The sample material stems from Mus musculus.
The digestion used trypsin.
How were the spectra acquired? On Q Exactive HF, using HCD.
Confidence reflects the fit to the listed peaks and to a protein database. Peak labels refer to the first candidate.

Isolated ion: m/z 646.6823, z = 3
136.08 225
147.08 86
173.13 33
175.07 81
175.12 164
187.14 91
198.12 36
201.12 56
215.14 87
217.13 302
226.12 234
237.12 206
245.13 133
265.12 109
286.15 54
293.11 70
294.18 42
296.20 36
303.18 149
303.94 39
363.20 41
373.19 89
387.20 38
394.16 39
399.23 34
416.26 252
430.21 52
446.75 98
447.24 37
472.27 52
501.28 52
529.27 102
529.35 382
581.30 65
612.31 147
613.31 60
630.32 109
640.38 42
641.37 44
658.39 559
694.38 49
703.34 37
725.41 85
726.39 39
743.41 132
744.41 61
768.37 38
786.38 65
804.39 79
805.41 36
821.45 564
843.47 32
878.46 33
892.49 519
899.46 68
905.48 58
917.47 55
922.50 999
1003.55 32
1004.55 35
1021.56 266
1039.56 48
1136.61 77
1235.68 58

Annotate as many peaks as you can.
  175.12 y1 +R
  303.18 y2 +Q
  416.26 y3 +L
  529.35 y4 +L
  658.39 y5 +E
  821.45 y6 +Y
  922.50 y7 +T
  1021.56 y8 +V
  1235.68 y10 +TL
  175.07 b2 +SS
  703.34 b7
  804.39 b8 +T
  917.47 b9 +L
  286.15 y2-NH3
  399.23 y3-NH3
  640.38 y5-H2O
  641.37 y5-NH3
  905.48 y7-NH3
  1003.55 y8-H2O
  1004.55 y8-NH3
  786.38 b8-H2O
  899.46 b9-H2O
  147.08 a2
  173.13 internal VT-CO
  187.14 internal TL-CO
  198.12 internal PQ-CO
  201.12 internal VT
  215.14 internal TL
  226.12 internal PQ
  237.12 internal TY-CO
  265.12 internal TY
  293.11 internal YE
  373.19 internal PQF
  394.16 internal TYE
  430.21 internal PQFG
  630.32 internal PQFGVT
  136.08 imm Y

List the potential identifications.
SSPQFGVTLVTYELLQR
Conf.: 99%
Not ruled out: none close

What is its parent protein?
Electrogenic aspartate/glutamate antiporter SLC25A12, mitochondrial (Slc25a12, Q8BH59), residues 587 to 603.